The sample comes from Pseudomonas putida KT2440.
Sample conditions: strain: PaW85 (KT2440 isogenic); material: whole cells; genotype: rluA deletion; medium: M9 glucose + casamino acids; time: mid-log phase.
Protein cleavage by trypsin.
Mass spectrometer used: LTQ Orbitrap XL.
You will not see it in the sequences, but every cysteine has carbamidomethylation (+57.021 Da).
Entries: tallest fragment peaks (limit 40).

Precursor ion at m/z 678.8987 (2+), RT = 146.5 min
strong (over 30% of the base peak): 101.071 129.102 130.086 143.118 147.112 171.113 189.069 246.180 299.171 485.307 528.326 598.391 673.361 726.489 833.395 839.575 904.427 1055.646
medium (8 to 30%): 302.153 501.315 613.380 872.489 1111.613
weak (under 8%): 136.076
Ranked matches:
  MGISELKLPAAVK (99%)
Formula: C61H109N15O17S; Calculated mass: 1355.7847 Da; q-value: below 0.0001; Protein's organism: Pseudomonas putida; Residues whose order the peaks leave open: S4-E5, P9-A11
Peak annotations: 129.102 = y1-H2O | 130.086 = y1-NH3 | 143.118 = int GI-CO | 147.112 = y1 | 171.113 = int GI | 189.069 = b2 | 246.180 = y2 | 302.153 = b3 | 485.307 = y5 | 528.326 = y10^2+ | 598.391 = y6 | 613.380 = y12^2+ | 726.489 = y7 | 839.575 = y8 | 872.489 = b8 | 1055.646 = y10 | 1111.613 = b11